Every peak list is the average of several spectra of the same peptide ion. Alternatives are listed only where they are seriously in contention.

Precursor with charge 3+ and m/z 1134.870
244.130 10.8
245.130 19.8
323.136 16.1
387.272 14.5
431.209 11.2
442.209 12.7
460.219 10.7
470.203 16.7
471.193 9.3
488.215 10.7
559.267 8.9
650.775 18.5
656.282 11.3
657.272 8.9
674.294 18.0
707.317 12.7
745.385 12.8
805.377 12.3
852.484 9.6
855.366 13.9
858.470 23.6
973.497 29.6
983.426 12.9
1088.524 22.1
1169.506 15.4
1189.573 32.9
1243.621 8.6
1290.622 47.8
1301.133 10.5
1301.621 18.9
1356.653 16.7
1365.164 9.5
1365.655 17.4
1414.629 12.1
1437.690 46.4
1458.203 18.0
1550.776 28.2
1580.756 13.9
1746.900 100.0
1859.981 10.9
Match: ENPFWQDMTEQHLPVLFTTDDLNEDIVR, confident
Modifications: none
Chemical formula: C151H224N38O50S
Monoisotopic mass: 3401.5874 Da
Bonds covered: 15 of 27
Stretches of unproven order: E1-F4, M8-H12, P14-V15, N23-D25, I26-R28
Ion assignments: 387.272: y3, 745.385: y6, 858.470: y7, 973.497: y8, 1088.524: y9, 1189.573: y10, 1290.622: y11, 1437.690: y12, 1550.776: y13, 1746.900: y15, 1859.981: y16, 1243.621: y21^2, 1301.133: y22^2, 1365.164: y23^2, 1458.203: y24^2, 488.215: b4, 674.294: b5, 1356.653: y23-17^2, 323.136: b3-18, 470.203: b4-18, 471.193: b4-17, 656.282: b5-18, 657.272: b5-17, 460.219: a4, 245.130: PF internal, 431.209: PFW internal, 559.267: PFWQ internal, 1301.621: y22^2+i, 1365.655: y23^2+i

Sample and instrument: The sample was obtained from Escherichia coli. The technique used to fragment the peptides was HCD.